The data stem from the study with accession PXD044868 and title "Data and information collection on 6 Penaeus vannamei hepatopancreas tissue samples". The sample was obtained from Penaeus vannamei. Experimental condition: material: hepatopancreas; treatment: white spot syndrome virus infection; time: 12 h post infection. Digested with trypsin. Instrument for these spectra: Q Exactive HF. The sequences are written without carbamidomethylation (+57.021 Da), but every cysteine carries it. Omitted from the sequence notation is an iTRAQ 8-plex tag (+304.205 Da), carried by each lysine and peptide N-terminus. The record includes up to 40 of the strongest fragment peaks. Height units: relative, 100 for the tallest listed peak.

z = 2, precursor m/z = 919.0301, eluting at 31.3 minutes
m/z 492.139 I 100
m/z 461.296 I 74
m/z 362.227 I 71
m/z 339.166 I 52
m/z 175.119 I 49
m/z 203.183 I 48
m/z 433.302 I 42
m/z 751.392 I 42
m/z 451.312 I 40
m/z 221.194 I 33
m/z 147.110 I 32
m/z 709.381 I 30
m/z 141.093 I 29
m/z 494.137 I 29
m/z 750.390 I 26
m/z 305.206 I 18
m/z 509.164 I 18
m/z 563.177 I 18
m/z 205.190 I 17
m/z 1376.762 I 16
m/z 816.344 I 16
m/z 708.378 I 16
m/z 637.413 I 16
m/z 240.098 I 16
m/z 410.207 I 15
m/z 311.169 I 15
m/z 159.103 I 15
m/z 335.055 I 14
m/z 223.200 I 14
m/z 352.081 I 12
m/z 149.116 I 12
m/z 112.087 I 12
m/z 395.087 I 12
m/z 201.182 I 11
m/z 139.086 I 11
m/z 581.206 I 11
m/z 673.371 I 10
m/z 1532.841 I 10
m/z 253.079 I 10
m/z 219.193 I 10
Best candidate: GVPDNTVNVSVK [fair, 65%]
Annotation: 305.206 tag ion | 362.227 b1 | 433.302 a2 | 451.312 y1 | 461.296 b2 | 637.413 y3 | 673.371 b4 | 1376.762 y10